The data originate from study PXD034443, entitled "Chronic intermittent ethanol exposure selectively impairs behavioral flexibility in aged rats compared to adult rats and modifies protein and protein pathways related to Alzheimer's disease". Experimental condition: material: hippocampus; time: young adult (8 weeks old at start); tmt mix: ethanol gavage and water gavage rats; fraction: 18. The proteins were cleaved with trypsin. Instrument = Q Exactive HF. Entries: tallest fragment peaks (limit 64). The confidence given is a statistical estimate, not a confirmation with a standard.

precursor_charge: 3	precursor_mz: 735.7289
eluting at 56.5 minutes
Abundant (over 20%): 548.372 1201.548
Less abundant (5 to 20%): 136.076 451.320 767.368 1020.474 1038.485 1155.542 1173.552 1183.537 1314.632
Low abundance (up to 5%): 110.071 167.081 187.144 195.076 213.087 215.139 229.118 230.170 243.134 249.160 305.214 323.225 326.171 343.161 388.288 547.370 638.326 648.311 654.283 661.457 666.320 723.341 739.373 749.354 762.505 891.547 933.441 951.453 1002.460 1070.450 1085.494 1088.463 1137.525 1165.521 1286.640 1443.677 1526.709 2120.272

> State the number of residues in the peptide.
17 amino acid residues.

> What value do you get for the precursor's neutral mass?
2204.165 Da, i.e. (m/z − 1.00728) × 3.

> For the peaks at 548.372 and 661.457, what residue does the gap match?
Delta = 113.085; match: leucine or isoleucine (L/I) (residue mass 113.084).

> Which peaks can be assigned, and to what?
  451.320 y1 +K[TMTpro]
  548.372 y2 +P
  661.457 y3 +L
  762.505 y4 +T
  891.547 y5 +E
  229.118 b2 +LD
  343.161 b3 +N
  666.320 b6 +VSH
  767.368 b7 +T
  951.453 b9 +PS
  1038.485 b10 +S
  1201.548 b11 +Y
  1314.632 b12 +I
  1443.677 b13 +E
  648.311 b6-H2O
  749.354 b7-H2O
  933.441 b9-H2O
  1020.474 b10-H2O
  1183.537 b11-H2O
  1526.709 b14-H2O
  638.326 a6
  739.373 a7
  1173.552 a11
  1286.640 a12
  187.144 internal TL-CO
  215.139 internal TL
  243.134 internal IE
  110.071 imm. H
  136.076 imm. Y
  305.214 tag ion

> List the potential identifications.
#1 LDNVSHTPSSYIETLPK[TMTpro] | high

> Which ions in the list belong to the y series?
y1, y2, y3, y4 and y5.